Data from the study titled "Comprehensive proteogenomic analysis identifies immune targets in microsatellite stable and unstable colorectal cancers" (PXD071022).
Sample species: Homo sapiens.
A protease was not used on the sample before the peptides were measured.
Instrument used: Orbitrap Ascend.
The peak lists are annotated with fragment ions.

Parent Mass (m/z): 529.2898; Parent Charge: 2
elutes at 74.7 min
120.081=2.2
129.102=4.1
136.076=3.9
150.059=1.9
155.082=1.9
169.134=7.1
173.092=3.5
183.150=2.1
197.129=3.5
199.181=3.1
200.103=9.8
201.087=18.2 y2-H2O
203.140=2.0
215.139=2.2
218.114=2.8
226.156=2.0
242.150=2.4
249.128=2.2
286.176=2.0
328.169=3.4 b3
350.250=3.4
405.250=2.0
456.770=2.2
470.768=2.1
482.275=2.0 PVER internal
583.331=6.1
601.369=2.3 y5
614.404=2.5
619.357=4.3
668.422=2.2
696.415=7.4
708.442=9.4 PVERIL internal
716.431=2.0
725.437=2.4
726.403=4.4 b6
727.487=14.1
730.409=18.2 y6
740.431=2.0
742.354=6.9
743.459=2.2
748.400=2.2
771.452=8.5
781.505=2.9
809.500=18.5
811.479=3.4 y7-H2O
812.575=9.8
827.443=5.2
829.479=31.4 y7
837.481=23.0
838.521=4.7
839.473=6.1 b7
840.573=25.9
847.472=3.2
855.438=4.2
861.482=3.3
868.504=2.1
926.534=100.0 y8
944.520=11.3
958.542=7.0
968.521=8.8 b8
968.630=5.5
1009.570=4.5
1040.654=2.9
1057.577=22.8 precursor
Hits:
  MPVERILEA [99%]
Modified residues: none; Molecular formula: C46H80N12O14S; Calculated monoisotopic mass: 1056.5638 Da; Error: +1.2 ppm; Bonds covered: 7 of 8
Probably mixed in: KPKLFIIQA, charge 2, m/z 529.34; its peaks: 218.114 [y2] | 226.156 [b2] | 614.404 [b5] | 727.487 [b6] | 840.573 [b7] | 968.630 [b8]